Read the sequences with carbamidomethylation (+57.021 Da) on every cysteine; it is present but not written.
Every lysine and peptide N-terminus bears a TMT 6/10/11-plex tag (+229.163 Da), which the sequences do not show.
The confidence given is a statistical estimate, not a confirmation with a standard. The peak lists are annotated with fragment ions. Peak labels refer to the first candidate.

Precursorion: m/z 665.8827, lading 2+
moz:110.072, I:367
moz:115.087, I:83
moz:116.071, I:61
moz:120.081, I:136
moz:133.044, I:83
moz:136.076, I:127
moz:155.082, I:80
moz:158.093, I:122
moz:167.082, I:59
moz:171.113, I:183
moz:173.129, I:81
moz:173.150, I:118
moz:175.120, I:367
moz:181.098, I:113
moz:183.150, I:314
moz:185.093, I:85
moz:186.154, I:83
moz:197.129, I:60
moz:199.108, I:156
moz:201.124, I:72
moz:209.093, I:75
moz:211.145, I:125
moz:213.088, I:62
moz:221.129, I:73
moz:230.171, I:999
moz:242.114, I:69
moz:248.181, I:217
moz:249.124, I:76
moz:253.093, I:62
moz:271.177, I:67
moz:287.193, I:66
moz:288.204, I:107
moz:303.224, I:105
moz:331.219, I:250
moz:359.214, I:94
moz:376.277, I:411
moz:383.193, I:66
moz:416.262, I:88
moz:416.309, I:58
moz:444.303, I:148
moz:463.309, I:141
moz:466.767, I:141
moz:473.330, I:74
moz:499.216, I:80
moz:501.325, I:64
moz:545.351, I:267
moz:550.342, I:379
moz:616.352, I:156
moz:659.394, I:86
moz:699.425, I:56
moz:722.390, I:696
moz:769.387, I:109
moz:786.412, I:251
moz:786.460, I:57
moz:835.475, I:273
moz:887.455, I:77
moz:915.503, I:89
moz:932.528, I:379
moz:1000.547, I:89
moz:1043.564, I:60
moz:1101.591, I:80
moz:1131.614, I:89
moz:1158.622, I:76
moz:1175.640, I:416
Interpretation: no confident match

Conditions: Sampled organism(s): Mus musculus. Sample conditions: strain: C57BL/6J; material: pancreatic islets.